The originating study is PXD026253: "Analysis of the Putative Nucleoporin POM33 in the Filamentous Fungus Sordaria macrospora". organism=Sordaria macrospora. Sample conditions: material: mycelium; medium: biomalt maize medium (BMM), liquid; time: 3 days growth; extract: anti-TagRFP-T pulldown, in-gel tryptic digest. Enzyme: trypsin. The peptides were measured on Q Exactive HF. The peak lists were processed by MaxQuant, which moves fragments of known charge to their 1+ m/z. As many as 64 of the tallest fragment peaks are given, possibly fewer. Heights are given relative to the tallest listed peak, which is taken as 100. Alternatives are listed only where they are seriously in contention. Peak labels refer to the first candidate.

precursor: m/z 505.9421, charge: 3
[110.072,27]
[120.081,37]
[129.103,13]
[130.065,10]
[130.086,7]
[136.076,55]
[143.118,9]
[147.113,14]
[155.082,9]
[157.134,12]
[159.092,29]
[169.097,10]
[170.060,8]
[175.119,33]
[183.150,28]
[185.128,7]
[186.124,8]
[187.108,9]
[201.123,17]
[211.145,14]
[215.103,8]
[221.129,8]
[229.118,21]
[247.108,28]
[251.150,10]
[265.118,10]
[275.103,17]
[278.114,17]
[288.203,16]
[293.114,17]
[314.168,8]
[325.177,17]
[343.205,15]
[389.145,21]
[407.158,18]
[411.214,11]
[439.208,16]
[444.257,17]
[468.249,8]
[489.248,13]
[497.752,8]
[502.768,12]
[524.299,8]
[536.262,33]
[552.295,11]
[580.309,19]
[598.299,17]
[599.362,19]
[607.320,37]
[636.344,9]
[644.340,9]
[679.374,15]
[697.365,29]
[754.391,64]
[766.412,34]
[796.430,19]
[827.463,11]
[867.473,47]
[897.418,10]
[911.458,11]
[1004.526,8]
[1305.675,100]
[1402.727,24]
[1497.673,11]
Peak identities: y1 175.119; y3 343.205; y4 444.257; y5 607.320; y6 754.391; y7 867.473; y8 1004.526; y8++ 502.768; y11 1305.675; y12 1402.727; y12+++ 468.249; b2 211.145; b6++ 325.177; y11-H2O++ 644.340; a2 183.150; PG internal 155.082; PA internal 169.097; YT-H2O internal 247.108; HL internal 251.150; YT internal 265.118; PGFH internal 439.208; PPGFH internal 536.262; PGFHL internal 552.295; Imm-H 110.072; Imm-F 120.081; Imm-Y 136.076
Best hit: LPPGFHLFYTPAR
Chance of being right: 0.99
Precursor error: +0.7 ppm
Backbone bonds with an ion: 9 of 12
From protein: Protein PBN1 (SMACR_08100, A0A8S8ZMP2)
Taxon: Sordaria macrospora
Precursor neutral mass: 1514.804 Da